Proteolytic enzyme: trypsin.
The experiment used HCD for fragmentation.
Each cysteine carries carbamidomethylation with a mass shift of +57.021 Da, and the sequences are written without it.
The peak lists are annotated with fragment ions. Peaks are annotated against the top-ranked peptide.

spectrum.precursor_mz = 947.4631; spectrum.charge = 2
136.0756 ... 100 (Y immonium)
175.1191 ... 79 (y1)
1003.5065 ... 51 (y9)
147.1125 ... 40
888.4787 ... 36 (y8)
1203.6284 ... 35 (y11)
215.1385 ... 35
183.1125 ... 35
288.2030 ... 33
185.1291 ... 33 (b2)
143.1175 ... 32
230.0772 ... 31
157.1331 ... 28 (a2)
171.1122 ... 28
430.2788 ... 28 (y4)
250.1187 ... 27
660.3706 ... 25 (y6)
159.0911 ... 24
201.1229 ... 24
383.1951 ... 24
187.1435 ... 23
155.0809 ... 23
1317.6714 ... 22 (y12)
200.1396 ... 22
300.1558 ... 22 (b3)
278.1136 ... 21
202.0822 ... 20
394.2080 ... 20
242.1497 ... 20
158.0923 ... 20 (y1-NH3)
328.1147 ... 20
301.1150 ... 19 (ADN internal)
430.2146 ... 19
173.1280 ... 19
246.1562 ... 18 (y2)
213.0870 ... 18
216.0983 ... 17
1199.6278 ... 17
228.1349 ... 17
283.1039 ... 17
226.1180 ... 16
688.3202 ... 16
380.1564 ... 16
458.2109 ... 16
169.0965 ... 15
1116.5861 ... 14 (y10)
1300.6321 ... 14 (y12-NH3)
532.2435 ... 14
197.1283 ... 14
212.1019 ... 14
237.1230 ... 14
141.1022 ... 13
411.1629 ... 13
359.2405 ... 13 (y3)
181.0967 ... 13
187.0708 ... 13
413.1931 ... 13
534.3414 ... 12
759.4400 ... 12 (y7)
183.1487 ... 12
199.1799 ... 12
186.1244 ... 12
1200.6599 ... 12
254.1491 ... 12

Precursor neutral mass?
Taking the proton mass 1.00728 off the m/z and then multiplying by 2 gives 1892.912 Da.

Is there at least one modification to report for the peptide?
No reportable modification.

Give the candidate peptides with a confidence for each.
- IADNYNSIDEVTEALAR [99%]